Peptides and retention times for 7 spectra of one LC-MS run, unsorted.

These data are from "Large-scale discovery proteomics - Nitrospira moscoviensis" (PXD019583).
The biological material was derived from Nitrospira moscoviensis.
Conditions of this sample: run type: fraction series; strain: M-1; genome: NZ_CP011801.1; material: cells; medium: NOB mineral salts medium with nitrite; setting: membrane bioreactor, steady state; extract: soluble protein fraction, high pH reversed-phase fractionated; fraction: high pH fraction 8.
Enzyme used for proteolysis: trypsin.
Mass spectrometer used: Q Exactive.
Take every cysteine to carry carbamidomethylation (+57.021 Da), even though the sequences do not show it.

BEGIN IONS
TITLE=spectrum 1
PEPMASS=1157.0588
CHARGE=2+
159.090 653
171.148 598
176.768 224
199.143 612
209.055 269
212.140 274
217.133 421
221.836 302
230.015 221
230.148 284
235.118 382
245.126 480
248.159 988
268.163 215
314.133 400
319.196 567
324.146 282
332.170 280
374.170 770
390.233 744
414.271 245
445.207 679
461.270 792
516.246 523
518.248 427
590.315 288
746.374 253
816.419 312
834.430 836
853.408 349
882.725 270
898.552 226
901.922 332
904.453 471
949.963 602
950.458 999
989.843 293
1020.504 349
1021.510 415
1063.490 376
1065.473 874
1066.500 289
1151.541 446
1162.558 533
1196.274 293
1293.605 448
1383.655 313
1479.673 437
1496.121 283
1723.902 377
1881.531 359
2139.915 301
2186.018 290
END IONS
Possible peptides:
  VVSEPPHWMVMWPFEAAATK: 0.99
Assignments: [(248.16, "y2"), (319.20, "y3"), (390.23, "y4"), (461.27, "y5"), (590.32, "y6"), (834.43, "y8"), (1020.50, "y9"), (1151.54, "y10"), (949.96, "y16++"), (199.14, "b2"), (746.37, "b7"), (1063.49, "b9"), (1162.56, "b10"), (1293.61, "b11"), (1479.67, "b12"), (230.15, "y2-H2O"), (816.42, "y8-H2O"), (268.16, "b3-H2O"), (853.41, "b14-H2O++"), (171.15, "a2"), (217.13, "int(PF-CO)"), (235.12, "int(PH)"), (245.13, "int(PF)"), (314.13, "int(SEP)"), (324.15, "int(HW)"), (332.17, "int(PPH)"), (374.17, "int(PFE)"), (445.21, "int(PFEA)"), (516.25, "int(PFEAA)"), (518.25, "int(PPHW)"), (159.09, "immonium W"), (950.46, "y16++ isotope"), (1021.51, "y9 isotope")]
Elution time: 95.2 minutes

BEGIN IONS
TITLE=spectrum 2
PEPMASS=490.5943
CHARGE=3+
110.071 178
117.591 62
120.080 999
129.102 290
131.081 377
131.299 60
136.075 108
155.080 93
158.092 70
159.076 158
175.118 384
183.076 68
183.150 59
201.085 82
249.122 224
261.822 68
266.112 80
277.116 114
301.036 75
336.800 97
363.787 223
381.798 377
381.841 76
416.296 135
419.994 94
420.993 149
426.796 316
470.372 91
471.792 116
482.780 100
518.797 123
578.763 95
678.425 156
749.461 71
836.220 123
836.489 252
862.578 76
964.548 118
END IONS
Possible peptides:
  SAFEAGASAYVLKR: 0.99
Assignments: [(175.12, "y1"), (416.30, "y3"), (678.43, "y5"), (749.46, "y6"), (836.49, "y7"), (964.55, "y9"), (482.78, "y9++"), (159.08, "b2"), (158.09, "y1-NH3"), (131.08, "a2"), (183.08, "int(EA-H2O)"), (201.09, "int(EA)"), (249.12, "int(FE-CO)"), (277.12, "int(FE)"), (120.08, "immonium F"), (136.08, "immonium Y")]
Elution time: 47.1 minutes

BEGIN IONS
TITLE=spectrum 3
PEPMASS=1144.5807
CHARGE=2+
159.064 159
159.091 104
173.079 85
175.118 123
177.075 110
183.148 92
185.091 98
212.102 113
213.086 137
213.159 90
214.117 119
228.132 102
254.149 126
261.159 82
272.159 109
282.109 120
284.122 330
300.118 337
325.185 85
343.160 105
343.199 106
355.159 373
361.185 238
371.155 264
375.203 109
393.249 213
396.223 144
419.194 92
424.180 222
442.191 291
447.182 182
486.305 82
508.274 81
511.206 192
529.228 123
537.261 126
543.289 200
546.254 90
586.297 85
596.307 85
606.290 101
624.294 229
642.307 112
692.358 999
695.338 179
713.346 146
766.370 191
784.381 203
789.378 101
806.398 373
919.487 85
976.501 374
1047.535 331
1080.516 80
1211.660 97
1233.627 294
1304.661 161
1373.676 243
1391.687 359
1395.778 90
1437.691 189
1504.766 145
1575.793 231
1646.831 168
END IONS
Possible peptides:
  SPDAASLAALSAWAGLNPSDFVK: 0.99
Assignments: [(393.25, "y3"), (508.27, "y4"), (692.36, "y6"), (806.40, "y7"), (919.49, "y8"), (976.50, "y9"), (1047.54, "y10"), (1233.63, "y11"), (1304.66, "y12"), (1391.69, "y13"), (1504.77, "y14"), (1575.79, "y15"), (1646.83, "y16"), (185.09, "b2"), (300.12, "b3"), (371.16, "b4"), (442.19, "b5"), (529.23, "b6"), (642.31, "b7"), (713.35, "b8"), (784.38, "b9"), (789.38, "y7-NH3"), (1373.68, "y13-H2O"), (282.11, "b3-H2O"), (424.18, "b5-H2O"), (511.21, "b6-H2O"), (624.29, "b7-H2O"), (695.34, "b8-H2O"), (766.37, "b9-H2O"), (343.16, "a4"), (212.10, "int(NP)"), (213.09, "int(PD)"), (228.13, "int(LN)"), (254.15, "int(ASL-H2O)"), (272.16, "int(ASL)"), (284.12, "int(PDA)"), (325.19, "int(LNP)"), (343.20, "int(AASL)"), (355.16, "int(PDAA)"), (447.18, "int(PSDF)"), (546.25, "int(PSDFV)"), (159.09, "immonium W")]
Elution time: 103.5 minutes

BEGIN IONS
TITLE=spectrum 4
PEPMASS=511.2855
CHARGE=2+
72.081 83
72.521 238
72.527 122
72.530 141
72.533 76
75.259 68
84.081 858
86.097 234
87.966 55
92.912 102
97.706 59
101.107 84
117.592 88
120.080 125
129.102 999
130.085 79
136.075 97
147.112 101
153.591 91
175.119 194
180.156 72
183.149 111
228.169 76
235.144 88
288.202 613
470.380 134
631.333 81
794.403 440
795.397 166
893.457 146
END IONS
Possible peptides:
  KVYVEDLR: 0.99
Assignments: [(175.12, "y1"), (288.20, "y2"), (631.33, "y5"), (794.40, "y6"), (893.46, "y7"), (228.17, "b2"), (101.11, "a1"), (72.08, "immonium V"), (84.08, "immonium K-NH3"), (86.10, "immonium L/I"), (136.08, "immonium Y")]
Elution time: 23.2 minutes

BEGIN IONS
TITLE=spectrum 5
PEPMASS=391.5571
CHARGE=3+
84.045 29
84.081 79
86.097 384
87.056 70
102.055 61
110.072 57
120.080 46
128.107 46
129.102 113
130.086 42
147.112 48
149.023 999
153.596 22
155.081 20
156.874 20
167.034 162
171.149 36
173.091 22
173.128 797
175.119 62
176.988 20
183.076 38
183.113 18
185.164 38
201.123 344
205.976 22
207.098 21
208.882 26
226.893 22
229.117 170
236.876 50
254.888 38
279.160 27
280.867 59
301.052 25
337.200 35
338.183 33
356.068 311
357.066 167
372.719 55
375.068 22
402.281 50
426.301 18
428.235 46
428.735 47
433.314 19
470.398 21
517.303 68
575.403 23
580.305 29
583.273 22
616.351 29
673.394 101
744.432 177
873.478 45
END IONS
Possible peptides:
  SIVEAGVDRVK: 0.99
Assignments: [(147.11, "y1"), (402.28, "y3"), (517.30, "y4"), (673.39, "y6"), (337.20, "y6++"), (744.43, "y7"), (372.72, "y7++"), (873.48, "y8"), (201.12, "b2"), (129.10, "y1-H2O"), (130.09, "y1-NH3"), (428.24, "y8-H2O++"), (183.11, "b2-H2O"), (173.13, "a2"), (229.12, "int(VE)"), (84.05, "immonium E-H2O"), (84.08, "immonium K-NH3"), (86.10, "immonium L/I"), (102.06, "immonium E"), (428.74, "y8-H2O++ isotope")]
Elution time: 30.3 minutes

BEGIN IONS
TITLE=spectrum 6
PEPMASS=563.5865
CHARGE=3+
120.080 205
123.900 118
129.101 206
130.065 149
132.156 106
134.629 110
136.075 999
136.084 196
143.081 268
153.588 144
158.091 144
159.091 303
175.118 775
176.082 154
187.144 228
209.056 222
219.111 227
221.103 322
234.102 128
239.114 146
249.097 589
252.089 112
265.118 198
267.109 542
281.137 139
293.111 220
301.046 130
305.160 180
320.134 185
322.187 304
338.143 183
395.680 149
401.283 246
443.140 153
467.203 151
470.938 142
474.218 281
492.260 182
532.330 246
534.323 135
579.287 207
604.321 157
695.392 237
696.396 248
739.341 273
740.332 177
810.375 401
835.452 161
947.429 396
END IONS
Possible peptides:
  EHAFAWHANSSEFR: 0.99
Assignments: [(175.12, "y1"), (322.19, "y2"), (739.34, "y6"), (810.38, "y7"), (947.43, "y8"), (474.22, "y8++"), (267.11, "b2"), (338.14, "b3"), (158.09, "y1-NH3"), (305.16, "y2-NH3"), (249.10, "b2-H2O"), (320.13, "b3-H2O"), (467.20, "b4-H2O"), (234.10, "b4-H2O++"), (239.11, "a2"), (219.11, "int(AF)"), (120.08, "immonium F"), (159.09, "immonium W")]
Elution time: 40.2 minutes

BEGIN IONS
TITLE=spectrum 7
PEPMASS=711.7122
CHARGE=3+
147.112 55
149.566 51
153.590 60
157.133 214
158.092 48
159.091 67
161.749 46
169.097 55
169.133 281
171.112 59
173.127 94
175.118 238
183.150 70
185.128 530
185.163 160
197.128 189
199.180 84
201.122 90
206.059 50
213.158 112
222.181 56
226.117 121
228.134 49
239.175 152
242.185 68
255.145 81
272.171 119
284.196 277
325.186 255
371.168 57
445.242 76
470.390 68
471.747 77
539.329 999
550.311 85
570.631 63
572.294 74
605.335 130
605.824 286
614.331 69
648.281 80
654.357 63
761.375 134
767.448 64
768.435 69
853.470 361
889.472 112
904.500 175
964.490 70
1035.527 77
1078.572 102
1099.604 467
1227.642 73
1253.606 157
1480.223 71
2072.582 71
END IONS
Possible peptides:
  LAVLANGQLSMMHIDPAVPR: 0.99
Assignments: [(175.12, "y1"), (272.17, "y2"), (539.33, "y5"), (654.36, "y6"), (904.50, "y8"), (1035.53, "y9"), (1253.61, "y11"), (185.13, "b2"), (284.20, "b3"), (767.45, "b8"), (158.09, "y1-NH3"), (255.15, "y2-NH3"), (157.13, "a2"), (371.17, "int(ANGQ)")]
Elution time: 77.0 minutes